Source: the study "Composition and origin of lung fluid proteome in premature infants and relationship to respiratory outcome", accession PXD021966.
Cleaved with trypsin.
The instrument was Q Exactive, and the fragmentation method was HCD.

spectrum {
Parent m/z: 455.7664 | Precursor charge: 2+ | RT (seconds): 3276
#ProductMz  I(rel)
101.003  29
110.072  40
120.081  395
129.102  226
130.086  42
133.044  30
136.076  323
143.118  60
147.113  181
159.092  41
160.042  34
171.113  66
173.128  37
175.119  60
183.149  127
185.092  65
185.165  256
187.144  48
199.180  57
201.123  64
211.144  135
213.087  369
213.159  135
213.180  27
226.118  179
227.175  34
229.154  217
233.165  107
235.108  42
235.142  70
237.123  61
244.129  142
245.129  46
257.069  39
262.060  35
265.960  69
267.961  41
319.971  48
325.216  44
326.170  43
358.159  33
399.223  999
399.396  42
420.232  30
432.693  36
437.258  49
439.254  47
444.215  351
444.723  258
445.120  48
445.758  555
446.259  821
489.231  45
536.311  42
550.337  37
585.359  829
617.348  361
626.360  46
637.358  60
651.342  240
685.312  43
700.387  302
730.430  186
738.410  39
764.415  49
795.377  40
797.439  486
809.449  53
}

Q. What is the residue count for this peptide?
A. 8 residues in total.

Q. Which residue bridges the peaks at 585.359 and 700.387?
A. The spacing comes out at 115.028. That corresponds to aspartate (D), residue mass 115.027.

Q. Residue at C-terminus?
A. Lysine (K)

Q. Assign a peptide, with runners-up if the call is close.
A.
  LPDPLLDK (0.95)

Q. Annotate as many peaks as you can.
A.
- y1-H2O, 129.102
- y1-NH3, 130.086
- y1, 147.113
- a2, 183.149
- b2, 211.144
- y2-H2O, 244.129
- b3, 326.170
- y7++, 399.223
- int(DPLL), 439.254
- b5, 536.311
- y5, 585.359
- y6, 700.387
- b7, 764.415
- y7, 797.439

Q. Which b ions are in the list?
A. b2, b3, b5 and b7.

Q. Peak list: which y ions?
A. y1, y5, y6 and y7.

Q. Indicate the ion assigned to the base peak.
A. Assignment for m/z 399.223: y7++, i.e. the last 7 residues (PDPLLDK), charge 2+.

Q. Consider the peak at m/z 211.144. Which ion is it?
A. m/z 211.144 represents b2, namely the first 2 residues (LP), charge 1+.